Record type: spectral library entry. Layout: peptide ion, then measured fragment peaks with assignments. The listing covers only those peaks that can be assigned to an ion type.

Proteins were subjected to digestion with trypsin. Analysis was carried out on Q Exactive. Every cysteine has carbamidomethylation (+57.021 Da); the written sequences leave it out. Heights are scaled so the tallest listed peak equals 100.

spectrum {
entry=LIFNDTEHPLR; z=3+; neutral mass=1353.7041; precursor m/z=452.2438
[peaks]
110.072[30%] <imm. H>
120.081[100%] <imm. F>
158.093[9%] <y1-NH3>
175.119[56%] <y1>
199.181[39%] <a2>
317.175[24%] <y5-H2O++>
368.230[20%] <y3-NH3>
385.255[34%] <y3>
522.316[31%] <y4>
752.404[16%] <y6>
867.428[18%] <y7>
981.469[10%] <y8>
}
ID confidence: 0.99

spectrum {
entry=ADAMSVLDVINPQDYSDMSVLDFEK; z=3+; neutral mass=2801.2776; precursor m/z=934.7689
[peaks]
198.124[17%] <internal PQ-CO>
213.160[18%] <internal VL>
226.119[28%] <internal PQ>
258.109[61%] <b3>
258.146[15%] <y2-H2O>
328.187[23%] <internal VLD>
341.145[63%] <internal PQD>
415.219[22%] <internal SVLD>
423.224[50%] <y3>
455.187[17%] <internal NPQD>
538.254[52%] <y4>
557.239[19%] <b6-H2O>
575.251[22%] <b6>
651.336[88%] <y5>
803.357[17%] <b8>
902.427[20%] <b9>
968.476[72%] <y8>
1083.502[81%] <y9>
1170.535[100%] <y10>
1448.625[88%] <y12>
}
ID confidence: 0.99